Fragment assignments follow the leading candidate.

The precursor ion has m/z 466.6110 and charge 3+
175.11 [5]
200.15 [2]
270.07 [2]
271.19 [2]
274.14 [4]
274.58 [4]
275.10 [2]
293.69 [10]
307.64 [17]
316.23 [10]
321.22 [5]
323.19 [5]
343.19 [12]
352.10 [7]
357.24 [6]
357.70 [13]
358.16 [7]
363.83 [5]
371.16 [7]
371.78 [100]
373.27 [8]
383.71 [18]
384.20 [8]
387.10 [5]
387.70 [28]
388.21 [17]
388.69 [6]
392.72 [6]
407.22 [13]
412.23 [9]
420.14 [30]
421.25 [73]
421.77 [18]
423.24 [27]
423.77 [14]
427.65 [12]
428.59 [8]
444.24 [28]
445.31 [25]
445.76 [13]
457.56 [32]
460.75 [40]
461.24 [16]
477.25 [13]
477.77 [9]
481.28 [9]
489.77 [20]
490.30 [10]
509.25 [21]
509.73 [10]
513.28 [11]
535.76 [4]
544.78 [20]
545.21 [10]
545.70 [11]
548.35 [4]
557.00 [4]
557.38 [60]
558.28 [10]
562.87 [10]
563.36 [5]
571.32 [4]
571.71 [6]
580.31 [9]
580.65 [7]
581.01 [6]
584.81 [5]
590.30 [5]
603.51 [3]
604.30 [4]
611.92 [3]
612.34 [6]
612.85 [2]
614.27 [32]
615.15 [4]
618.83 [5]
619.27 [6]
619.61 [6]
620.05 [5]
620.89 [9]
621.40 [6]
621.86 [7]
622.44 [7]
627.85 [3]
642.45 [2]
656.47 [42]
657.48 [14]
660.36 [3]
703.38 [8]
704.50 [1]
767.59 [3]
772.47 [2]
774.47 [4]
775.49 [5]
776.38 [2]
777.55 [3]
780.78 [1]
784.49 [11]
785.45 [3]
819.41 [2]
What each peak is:
175.11  y1 +R
444.24  y4 +GVI
557.38  y5 +L
656.47  y6 +V
490.30  y9^2+ +GHE
371.78  b4^2+
421.25  b5^2+ +V
477.77  b6^2+ +L
460.75  precursor-H2O^3+
558.28  y5 iso1
657.48  y6 iso1
Interpretation: [+304.2071]-NGHEVLGVIR
ID confidence: near certain, 99%
Alternative assignments: none close
Modified residues: a TMTpro tag on the N-terminus; Formula: C55[13C]7H105N17[15N]2O17; Calculated monoisotopic mass: 1396.8111 Da; Backbone bonds with an ion: 5 of 9; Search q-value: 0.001; Protein: Malonyl CoA-acyl carrier protein transacylase (KY5_7337, A0A291QLM9); Position in protein: 297-306; Organism: Streptomyces formicae; Measured neutral mass: 1396.811 Da; Order taken from the database: G2-E4, G7-I9

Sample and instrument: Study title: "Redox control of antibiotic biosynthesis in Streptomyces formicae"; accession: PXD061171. The origin of the sample is Streptomyces formicae. Sample details: material: whole-cell biomass; medium: SFM agar; time: 5 days growth. The enzyme used for digestion was trypsin. Fragment spectra were generated by CID and measured on Orbitrap Eclipse. Fragment masses are of low resolution, good to about 0.5 m/z.